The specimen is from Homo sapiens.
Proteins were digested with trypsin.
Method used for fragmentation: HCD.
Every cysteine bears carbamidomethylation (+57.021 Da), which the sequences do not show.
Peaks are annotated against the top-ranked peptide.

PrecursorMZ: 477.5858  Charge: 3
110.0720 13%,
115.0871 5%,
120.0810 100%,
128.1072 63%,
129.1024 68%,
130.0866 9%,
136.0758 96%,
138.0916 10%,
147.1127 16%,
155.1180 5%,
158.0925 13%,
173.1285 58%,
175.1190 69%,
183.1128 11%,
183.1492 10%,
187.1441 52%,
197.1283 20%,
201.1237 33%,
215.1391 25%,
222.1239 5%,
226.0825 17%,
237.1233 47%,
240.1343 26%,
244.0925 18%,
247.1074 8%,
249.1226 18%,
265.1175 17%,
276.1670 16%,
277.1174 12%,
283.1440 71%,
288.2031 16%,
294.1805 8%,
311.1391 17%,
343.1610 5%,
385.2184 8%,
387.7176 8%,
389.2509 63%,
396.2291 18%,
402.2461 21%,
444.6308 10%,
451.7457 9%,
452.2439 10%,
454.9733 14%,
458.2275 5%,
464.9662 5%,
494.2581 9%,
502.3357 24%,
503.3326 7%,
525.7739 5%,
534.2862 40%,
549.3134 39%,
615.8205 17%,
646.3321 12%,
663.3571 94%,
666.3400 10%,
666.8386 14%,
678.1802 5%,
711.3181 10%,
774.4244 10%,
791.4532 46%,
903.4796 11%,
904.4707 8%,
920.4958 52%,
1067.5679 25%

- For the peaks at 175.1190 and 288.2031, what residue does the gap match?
  The separation is 113.0841, consistent with leucine or isoleucine (L/I) at residue mass 113.0841.

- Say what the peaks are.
  120.0810: Imm-F | 136.0758: Imm-Y | 663.3571: y5 | 283.1440: int YF-28 | 175.1190: y1 | 173.1285: a2 | 920.4958: y7 | 237.1233: int TY-28 | 791.4532: y6 | 534.2862: y8^2 | 549.3134: y4 | 201.1237: b2 | 1067.5679: y8 | 402.2461: y3 | 396.2291: y6^2 | 249.1226: int FE-28 | 265.1175: int TY | 615.8205: y9^2 | 311.1391: int YF | 288.2031: y2 | 666.8386: y10^2 M+1 | 158.0925: y1-17 | 277.1174: int FE | 646.3321: y5-17 | 183.1128: b2-18 | 452.2439: y7-18^2 M+1 | 774.4244: y6-17 | 666.3400: y10^2 | 451.7457: y7-18^2 | 385.2184: y3-17 | 247.1074: int TY-18 | 387.7176: y6-17^2 | 525.7739: y8-17^2

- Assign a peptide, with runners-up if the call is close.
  {"VTYFEKNFNLR": "99%"}

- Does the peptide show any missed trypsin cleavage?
  1 altogether: after K6.

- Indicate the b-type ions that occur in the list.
  b2.

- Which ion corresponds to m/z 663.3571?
  The m/z 663.3571 peak is y5, meaning the last 5 residues (NFNLR), charge 1+.

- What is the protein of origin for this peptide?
  Dedicator of cytokinesis protein 8 (DOCK8, Q8NF50), residues 1881 to 1891.